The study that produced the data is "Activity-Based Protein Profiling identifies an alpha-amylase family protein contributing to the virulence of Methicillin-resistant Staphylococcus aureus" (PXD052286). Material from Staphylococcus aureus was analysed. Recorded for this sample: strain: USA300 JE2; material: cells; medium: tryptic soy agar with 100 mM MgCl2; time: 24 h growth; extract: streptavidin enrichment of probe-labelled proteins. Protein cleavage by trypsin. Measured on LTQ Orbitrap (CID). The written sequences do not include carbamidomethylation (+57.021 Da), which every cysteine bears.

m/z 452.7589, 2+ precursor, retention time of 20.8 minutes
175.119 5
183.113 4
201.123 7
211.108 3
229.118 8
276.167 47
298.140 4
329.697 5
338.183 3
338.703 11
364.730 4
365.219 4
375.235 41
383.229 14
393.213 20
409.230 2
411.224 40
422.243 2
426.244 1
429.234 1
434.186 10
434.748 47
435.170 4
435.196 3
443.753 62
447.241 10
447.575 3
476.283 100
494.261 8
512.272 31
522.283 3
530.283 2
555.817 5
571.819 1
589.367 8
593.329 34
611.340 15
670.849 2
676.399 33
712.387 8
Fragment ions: 175.12 is y1+; 276.17 is y2+; 375.24 is y3+; 476.28 is y4+; 589.37 is y5+; 676.40 is y6+; 338.70 is y6++; 229.12 is b2+; 429.23 is b4+; 530.28 is b5+; 329.70 is y6-H2O++; 211.11 is b2-H2O+; 298.14 is b3-H2O+; 411.22 is b4-H2O+; 512.27 is b5-H2O+; 611.34 is b6-H2O+; 712.39 is b7-H2O+; 201.12 is a2+; 443.75 is precursor-H2O++
Best candidate: EVSLTVTR
Conf.: high
PTMs: none; Elemental formula: C38H69N11O14; Calculated mass: 903.5025 Da; Mass error: +0.8 ppm; From protein: N5-carboxyaminoimidazole ribonucleotide synthase (purK, Q99V32); Species: Staphylococcus aureus; Observed mass: 903.503 Da